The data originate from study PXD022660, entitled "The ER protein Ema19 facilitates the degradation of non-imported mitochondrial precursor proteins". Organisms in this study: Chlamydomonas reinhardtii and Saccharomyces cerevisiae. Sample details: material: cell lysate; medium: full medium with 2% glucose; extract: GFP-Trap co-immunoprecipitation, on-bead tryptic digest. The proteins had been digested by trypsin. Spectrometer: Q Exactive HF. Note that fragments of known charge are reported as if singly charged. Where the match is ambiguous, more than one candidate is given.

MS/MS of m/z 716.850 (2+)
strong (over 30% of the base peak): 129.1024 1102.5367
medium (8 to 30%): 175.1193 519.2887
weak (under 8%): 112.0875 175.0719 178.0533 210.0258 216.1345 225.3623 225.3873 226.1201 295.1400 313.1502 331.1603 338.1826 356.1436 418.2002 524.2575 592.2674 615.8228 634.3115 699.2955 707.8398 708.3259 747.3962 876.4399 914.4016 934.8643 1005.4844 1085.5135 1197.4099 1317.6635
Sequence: DSKPEELDSKER
Probability: 99%
Chemical formula: C58H97N17O25; Explained intensity: 65%; Protein match: Heat shock protein 104 (HSP104, P31539); Residues: 408-419; Taxon: Saccharomyces cerevisiae; Residues whose order the peaks leave open: S9-E11
Explained peaks: 175.12 y1+ | 519.29 y4+ | 634.31 y5+ | 747.40 y6+ | 876.44 y7+ | 1005.48 y8+ | 1102.54 y9+ | 615.82 y10++ | 1317.66 y11+ | 331.16 b3+ | 914.40 b8+ | 1085.51 y9-NH3+ | 313.15 b3-H2O+ | 175.07 a2+ | 707.84 precursor-H2O++ | 708.33 precursor-NH3++ | 216.13 int(SK) | 356.14 int(PEE) | 112.09 Imm-R-NH3